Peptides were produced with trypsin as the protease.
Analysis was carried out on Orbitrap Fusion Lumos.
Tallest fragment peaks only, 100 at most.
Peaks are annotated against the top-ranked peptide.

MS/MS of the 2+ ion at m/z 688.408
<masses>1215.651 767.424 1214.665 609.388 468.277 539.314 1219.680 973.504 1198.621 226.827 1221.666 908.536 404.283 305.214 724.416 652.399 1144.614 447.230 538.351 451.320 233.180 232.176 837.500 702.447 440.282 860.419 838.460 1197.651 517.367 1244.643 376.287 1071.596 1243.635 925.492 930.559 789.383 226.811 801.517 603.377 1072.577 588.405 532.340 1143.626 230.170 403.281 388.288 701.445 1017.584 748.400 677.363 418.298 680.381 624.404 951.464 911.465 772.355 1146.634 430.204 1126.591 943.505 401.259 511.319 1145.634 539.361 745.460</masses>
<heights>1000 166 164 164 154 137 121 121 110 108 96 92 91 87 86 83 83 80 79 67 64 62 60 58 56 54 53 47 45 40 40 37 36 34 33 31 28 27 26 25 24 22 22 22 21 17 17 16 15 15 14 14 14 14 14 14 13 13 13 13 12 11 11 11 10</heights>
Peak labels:
| m/z | ion |
|---|---|
| 451.32 | y1 +K(+304.21) |
| 538.35 | y2 +S |
| 609.39 | y3 +A |
| 724.42 | y4 +D |
| 837.50 | y5 +I |
| 908.54 | y6 +A |
| 468.28 | b1 +(+304.21)-Y |
| 539.31 | b2 +A |
| 652.40 | b3 +I |
| 767.42 | b4 +D |
| 838.46 | b5 +A |
| 925.49 | b6 +S |
| 440.28 | a1 |
| 511.32 | a2 |
| 624.40 | a3 |
| 305.21 | whole tag |
Putative peptide: (+304.21)-YAIDASK(+304.21)
Confidence: 99%
Chemical formula: C50[13C]14H104N10[15N]4O18
Intensity explained: 31%
Bonds covered: 6 of 6
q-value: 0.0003
Residues the ladder does not order: none